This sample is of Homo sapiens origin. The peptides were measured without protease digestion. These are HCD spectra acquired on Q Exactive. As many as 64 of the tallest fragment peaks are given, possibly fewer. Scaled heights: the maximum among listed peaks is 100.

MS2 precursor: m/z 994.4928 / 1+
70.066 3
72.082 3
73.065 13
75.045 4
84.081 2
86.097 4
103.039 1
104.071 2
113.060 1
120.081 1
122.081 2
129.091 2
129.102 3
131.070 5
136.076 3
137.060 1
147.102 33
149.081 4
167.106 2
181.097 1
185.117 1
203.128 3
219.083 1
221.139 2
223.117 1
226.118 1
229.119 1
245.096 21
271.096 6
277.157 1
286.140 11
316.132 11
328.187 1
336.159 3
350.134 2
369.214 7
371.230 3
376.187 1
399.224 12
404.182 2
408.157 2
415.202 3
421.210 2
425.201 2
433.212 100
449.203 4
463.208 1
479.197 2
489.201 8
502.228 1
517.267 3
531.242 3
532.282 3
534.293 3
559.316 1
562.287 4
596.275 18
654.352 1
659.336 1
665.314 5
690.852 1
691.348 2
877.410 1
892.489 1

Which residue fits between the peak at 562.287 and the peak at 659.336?
Delta = 97.049; match: proline (P) (residue mass 97.053).

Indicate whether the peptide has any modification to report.
Yes, report oxidation on M7.

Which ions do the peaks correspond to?
mz,ion
336.159,y3 +M(ox)AV
433.212,y4 +P
596.275,y5 +Y
286.140,b3 +ADV
399.224,b4 +I
562.287,b5 +Y
659.336,b6 +P
877.410,b8 +M(ox)A
369.214,y4-CH4SO
415.202,y4-H2O
371.230,a4
534.293,a5
245.096,internal-PM(ox)
277.157,internal-IY
316.132,internal-PM(ox)A
328.187,internal-DVI
408.157,internal-YPM(ox)
479.197,internal-YPM(ox)A
70.066,immonium P
72.082,immonium V
86.097,immonium L/I
136.076,immonium Y

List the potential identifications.
ADVIYPM(ox)AV - 0.99